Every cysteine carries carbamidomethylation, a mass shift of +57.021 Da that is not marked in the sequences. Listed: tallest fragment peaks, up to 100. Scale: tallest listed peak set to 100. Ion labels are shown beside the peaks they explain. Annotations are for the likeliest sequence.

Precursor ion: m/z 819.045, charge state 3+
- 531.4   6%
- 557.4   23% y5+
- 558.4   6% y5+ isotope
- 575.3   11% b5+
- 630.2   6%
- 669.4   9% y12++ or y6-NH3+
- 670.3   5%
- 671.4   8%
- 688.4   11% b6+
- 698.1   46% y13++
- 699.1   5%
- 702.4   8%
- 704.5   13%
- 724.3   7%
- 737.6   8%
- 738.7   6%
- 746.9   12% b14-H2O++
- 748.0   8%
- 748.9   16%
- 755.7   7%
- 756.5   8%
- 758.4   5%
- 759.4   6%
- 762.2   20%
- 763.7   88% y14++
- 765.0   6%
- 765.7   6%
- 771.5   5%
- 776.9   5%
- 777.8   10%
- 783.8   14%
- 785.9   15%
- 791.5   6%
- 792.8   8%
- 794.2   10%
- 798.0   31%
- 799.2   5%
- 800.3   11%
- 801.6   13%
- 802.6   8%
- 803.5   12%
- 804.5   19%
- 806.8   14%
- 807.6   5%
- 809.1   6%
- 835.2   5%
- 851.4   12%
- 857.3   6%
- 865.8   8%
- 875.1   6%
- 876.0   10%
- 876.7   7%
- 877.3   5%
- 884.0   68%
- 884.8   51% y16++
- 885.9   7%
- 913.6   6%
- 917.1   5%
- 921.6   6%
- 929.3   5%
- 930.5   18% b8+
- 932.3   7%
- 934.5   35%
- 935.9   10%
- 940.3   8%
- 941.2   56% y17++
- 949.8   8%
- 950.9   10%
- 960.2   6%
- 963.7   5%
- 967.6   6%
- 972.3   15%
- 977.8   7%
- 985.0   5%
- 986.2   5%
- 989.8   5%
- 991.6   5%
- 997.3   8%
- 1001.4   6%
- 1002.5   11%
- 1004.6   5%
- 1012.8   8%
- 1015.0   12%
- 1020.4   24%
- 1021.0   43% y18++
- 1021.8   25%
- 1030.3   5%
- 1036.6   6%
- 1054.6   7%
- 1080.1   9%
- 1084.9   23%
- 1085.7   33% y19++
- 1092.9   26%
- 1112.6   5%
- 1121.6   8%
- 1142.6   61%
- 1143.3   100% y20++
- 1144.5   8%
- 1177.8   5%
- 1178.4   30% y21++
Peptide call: VADECIQ[+0.9840]IMGGMGFMKEPGVER (confidence 65%) / VADECIQIMGGMGFMKEPGVER with an M+1 precursor (confidence 25%)
Protein match: Very long-chain specific acyl-CoA dehydrogenase, mitochondrial (Acadvl, P50544); Precursor neutral mass: 2454.113 Da

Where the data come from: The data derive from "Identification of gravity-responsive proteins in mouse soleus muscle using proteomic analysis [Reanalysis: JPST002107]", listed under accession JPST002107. The analysed material came from Mus musculus. Protease: trypsin. Measured on LTQ Orbitrap Elite (CID). Expect fragment mass errors of up to 0.5 m/z.